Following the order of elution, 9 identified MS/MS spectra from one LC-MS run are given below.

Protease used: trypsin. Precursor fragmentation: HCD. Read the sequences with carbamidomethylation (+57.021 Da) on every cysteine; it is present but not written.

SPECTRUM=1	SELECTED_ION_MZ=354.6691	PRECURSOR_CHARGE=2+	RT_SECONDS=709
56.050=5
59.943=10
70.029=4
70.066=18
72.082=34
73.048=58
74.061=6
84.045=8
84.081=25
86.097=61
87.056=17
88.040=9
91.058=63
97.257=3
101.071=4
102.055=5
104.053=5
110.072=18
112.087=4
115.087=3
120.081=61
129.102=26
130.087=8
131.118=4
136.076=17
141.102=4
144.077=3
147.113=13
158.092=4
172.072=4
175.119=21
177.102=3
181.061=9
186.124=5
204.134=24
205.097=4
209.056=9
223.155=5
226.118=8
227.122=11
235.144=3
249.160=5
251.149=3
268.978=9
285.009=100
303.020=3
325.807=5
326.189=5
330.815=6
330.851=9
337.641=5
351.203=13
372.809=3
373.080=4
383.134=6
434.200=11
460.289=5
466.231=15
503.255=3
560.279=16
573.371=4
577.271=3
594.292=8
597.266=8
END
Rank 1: NGADFGK (confident, 99%)
Backbone bonds with an ion: 6 of 6
Fragment matches:
84.081: Imm-K-NH3
87.056: a(1)
88.040: Imm-D
120.081: Imm-F
129.102: y(1)-H2O
130.087: y(1)-NH3
144.077: a(2)
147.113: y(1)
172.072: b(2)
186.124: y(2)-H2O
204.134: y(2)
351.203: y(3)
466.231: y(4)
594.292: y(6)

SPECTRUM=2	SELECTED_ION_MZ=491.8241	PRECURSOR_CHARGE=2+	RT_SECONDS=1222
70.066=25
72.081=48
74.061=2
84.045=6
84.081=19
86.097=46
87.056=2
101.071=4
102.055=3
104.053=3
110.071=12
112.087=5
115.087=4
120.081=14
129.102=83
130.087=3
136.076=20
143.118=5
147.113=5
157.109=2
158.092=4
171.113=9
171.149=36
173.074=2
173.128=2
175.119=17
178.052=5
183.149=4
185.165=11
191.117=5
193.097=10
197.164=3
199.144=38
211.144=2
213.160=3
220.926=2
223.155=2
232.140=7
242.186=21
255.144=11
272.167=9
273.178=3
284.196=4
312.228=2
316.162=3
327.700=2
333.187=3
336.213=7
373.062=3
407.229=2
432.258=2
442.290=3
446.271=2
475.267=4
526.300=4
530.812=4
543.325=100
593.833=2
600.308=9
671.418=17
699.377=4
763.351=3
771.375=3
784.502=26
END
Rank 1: VVLKPITGR (confident, 99%)
Backbone bonds with an ion: 8 of 8
Fragment matches:
70.066: Imm-P
72.081: Imm-V
74.061: Imm-T
84.081: Imm-K-NH3
86.097: Imm-L/I
112.087: Imm-R-NH3
157.109: y(1)-H2O
158.092: y(1)-NH3
171.149: a(2)
175.119: y(1)
183.149: internal-PI-CO
185.165: internal-VL-CO
199.144: b(2)
211.144: internal-PI
213.160: internal-VL
232.140: y(2)
242.186: internal-LK
272.167: y(5)(2+)
312.228: b(3)
316.162: y(3)-NH3
327.700: y(6)-NH3(2+)
333.187: y(3)
336.213: y(6)(2+)
442.290: y(8)(2+)
446.271: y(4)
526.300: y(5)-NH3
543.325: y(5)
671.418: y(6)
784.502: y(7)

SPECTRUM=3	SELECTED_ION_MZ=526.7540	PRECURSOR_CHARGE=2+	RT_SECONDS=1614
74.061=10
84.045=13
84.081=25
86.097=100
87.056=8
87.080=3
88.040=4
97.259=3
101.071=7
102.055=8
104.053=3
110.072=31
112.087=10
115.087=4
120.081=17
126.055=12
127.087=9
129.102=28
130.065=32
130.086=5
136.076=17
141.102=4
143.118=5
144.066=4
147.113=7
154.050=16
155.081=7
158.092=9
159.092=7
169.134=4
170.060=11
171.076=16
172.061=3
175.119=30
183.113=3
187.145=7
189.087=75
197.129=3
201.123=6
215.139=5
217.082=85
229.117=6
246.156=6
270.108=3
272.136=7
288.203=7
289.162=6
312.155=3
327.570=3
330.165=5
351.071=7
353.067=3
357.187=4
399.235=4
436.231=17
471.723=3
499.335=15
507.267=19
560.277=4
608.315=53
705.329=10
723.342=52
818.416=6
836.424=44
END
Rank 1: SELDTAFNR (confident, 99%)
Backbone bonds with an ion: 7 of 8
Fragment matches:
74.061: Imm-T
84.045: Imm-E-H2O
86.097: Imm-L/I
87.056: Imm-N
88.040: Imm-D
102.055: Imm-E
112.087: Imm-R-NH3
120.081: Imm-F
158.092: y(1)-NH3
175.119: y(1)
189.087: a(2)
201.123: internal-LD-CO
217.082: b(2)
229.117: internal-LD
272.136: y(2)-NH3
289.162: y(2)
312.155: b(3)-H2O
330.165: b(3)
436.231: y(3)
507.267: y(4)
608.315: y(5)
705.329: y(6)-H2O
723.342: y(6)
818.416: y(7)-H2O
836.424: y(7)

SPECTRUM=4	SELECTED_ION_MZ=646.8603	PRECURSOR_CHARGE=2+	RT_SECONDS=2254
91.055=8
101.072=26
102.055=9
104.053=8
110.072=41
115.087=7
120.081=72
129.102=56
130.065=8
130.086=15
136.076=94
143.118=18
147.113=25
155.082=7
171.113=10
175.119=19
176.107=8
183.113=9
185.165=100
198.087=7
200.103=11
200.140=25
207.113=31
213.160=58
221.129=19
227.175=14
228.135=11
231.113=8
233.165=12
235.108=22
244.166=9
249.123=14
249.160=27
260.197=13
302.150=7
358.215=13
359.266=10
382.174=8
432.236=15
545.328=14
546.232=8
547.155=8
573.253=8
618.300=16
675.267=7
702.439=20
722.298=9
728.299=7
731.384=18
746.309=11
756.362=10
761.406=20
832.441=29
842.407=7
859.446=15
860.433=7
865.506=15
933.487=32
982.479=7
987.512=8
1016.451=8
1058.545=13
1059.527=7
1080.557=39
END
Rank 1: IVFTATDADVIK (confident, 99%)
Backbone bonds with an ion: 8 of 11
Fragment matches:
120.081: Imm-F
129.102: y(1)-H2O
130.086: y(1)-NH3
147.113: y(1)
185.165: a(2)
213.160: b(2)
260.197: y(2)
359.266: y(3)
545.328: y(5)
761.406: y(7)
832.441: y(8)
933.487: y(9)
1080.557: y(10)

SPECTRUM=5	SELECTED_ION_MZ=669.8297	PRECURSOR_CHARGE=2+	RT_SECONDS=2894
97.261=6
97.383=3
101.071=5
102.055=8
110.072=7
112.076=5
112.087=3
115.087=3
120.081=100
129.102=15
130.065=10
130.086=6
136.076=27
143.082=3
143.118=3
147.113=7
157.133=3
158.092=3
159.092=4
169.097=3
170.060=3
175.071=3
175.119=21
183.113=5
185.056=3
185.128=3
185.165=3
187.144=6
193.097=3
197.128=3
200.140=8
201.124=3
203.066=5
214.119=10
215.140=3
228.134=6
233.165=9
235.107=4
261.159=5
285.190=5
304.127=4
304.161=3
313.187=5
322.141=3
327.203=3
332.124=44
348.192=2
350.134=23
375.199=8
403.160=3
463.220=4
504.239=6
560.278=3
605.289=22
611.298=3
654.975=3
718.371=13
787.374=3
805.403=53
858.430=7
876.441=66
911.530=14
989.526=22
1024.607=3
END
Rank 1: DSFLASLTEAER (confident, 99%)
Backbone bonds with an ion: 10 of 11
Fragment matches:
102.055: Imm-E
112.087: Imm-R-NH3
120.081: Imm-F
157.133: internal-LA-CO
158.092: y(1)-NH3
175.071: a(2)
175.119: y(1)
183.113: internal-SL-H2O
185.056: b(2)-H2O
185.128: internal-LA
187.144: internal-LT-CO
197.128: internal-LT-H2O
201.124: internal-SL
203.066: b(2)
215.140: internal-LT
233.165: internal-FL-CO
235.107: internal-SF
261.159: internal-FL
304.161: y(2)
322.141: a(3)
332.124: b(3)-H2O
348.192: internal-SFL
350.134: b(3)
375.199: y(3)
463.220: b(4)
504.239: y(4)
605.289: y(5)
718.371: y(6)
805.403: y(7)
858.430: y(8)-H2O
876.441: y(8)
989.526: y(9)

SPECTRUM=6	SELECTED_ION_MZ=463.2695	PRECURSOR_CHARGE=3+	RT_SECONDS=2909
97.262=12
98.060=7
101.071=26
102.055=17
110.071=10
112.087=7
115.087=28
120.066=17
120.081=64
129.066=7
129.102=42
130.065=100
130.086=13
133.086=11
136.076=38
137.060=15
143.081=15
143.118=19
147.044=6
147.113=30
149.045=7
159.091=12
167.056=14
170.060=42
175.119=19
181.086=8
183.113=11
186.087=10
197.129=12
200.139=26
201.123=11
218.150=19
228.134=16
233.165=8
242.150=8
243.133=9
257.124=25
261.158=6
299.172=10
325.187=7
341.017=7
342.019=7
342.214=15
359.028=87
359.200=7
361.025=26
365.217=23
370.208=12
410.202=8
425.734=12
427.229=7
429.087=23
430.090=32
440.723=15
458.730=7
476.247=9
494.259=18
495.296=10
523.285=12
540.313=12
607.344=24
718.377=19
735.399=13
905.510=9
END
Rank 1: AANIIGIQIEFAK (confident, 99%)
Backbone bonds with an ion: 11 of 12
Fragment matches:
101.071: Imm-Q
102.055: Imm-E
115.087: a(2)
120.081: Imm-F
129.102: y(1)-H2O
130.086: y(1)-NH3
143.081: b(2)
147.113: y(1)
183.113: y(3)(2+)
200.139: y(2)-H2O
201.123: y(2)-NH3
218.150: y(2)
257.124: b(3)
299.172: internal-ANI
342.214: a(4)
359.200: y(6)-H2O(2+)
365.217: y(3)
370.208: b(4)
476.247: y(4)-H2O
494.259: y(4)
523.285: b(6)-NH3
540.313: b(6)
607.344: y(5)
718.377: y(6)-NH3
735.399: y(6)
905.510: y(8)

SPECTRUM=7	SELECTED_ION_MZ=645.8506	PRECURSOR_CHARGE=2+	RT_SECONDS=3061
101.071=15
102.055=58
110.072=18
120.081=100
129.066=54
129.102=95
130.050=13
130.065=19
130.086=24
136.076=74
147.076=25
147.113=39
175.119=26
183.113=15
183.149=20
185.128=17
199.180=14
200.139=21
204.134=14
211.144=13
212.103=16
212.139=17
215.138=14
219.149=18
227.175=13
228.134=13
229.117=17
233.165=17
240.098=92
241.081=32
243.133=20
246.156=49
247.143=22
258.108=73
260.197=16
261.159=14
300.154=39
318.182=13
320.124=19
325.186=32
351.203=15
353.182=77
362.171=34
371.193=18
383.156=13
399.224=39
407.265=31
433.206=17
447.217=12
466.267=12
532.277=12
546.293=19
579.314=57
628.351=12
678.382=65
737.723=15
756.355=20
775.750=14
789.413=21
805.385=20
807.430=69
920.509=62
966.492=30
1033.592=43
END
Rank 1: EQLLEVGDFLK (confident, 99%)
Backbone bonds with an ion: 8 of 10
Fragment matches:
101.071: Imm-Q
102.055: a(1)
120.081: Imm-F
129.102: y(1)-H2O
130.086: y(1)-NH3
147.113: y(1)
199.180: internal-LL-CO
215.138: internal-LE-CO
227.175: internal-LL
229.117: internal-EV
233.165: internal-FL-CO
240.098: b(2)-H2O
241.081: b(2)-NH3
243.133: internal-LE
258.108: b(2)
260.197: y(2)
261.159: internal-FL
320.124: internal-GDF
353.182: b(3)-H2O
371.193: b(3)
399.224: internal-LEVG
407.265: y(3)
433.206: internal-GDFL
466.267: b(4)-H2O
579.314: y(5)
678.382: y(6)
789.413: y(7)-H2O
807.430: y(7)
920.509: y(8)
1033.592: y(9)

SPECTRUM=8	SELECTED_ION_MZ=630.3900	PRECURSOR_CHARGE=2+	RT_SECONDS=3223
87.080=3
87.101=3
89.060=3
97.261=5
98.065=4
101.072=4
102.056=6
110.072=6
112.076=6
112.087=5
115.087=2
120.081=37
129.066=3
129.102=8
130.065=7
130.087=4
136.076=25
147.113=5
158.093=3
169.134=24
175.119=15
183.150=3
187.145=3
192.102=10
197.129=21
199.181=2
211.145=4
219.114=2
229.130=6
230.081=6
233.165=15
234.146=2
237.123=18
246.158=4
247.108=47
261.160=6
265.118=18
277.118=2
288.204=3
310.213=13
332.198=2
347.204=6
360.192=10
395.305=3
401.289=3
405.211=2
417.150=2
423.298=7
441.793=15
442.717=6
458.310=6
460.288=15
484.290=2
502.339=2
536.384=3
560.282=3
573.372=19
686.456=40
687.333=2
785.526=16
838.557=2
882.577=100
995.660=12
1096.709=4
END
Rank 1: YTLPVLILTAR (confident, 99%)
Backbone bonds with an ion: 10 of 10
Fragment matches:
112.087: Imm-R-NH3
136.076: Imm-Y
158.093: y(1)-NH3
169.134: internal-PV-CO
175.119: y(1)
183.150: internal-LP-CO
197.129: internal-PV
211.145: internal-LP
229.130: y(2)-NH3
237.123: a(2)
246.158: y(2)
247.108: b(2)-H2O
265.118: b(2)
310.213: internal-LPV
347.204: y(3)
360.192: b(3)-H2O
423.298: internal-LPVL
441.793: y(8)(2+)
460.288: y(4)
536.384: internal-PVLIL
573.372: y(5)
686.456: y(6)
785.526: y(7)
882.577: y(8)
995.660: y(9)
1096.709: y(10)

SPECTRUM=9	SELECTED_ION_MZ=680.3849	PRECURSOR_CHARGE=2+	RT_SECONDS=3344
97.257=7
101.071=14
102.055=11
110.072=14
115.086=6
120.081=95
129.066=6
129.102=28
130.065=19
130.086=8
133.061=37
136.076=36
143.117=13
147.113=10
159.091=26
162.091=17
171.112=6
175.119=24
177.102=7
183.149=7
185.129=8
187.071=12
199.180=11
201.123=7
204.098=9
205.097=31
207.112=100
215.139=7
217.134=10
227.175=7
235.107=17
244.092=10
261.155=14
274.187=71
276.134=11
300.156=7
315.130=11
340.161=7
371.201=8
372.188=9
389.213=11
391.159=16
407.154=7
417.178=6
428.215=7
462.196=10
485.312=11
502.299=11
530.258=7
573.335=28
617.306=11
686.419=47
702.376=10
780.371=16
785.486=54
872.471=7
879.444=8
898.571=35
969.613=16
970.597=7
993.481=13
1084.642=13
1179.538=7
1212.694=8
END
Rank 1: FGADALVLALDVR (confident, 99%)
Backbone bonds with an ion: 12 of 12
Fragment matches:
101.071: internal-GA-CO
120.081: Imm-F
129.066: internal-GA
175.119: y(1)
177.102: a(2)
185.129: internal-AL
187.071: internal-AD
205.097: b(2)
244.092: internal-GAD
274.187: y(2)
276.134: b(3)
300.156: internal-DAL
315.130: internal-GADA
371.201: y(3)-H2O
372.188: y(3)-NH3
389.213: y(3)
391.159: b(4)
462.196: b(5)
485.312: y(9)(2+)
502.299: y(4)
573.335: y(5)
686.419: y(6)
785.486: y(7)
898.571: y(8)
969.613: y(9)
1084.642: y(10)
1212.694: y(12)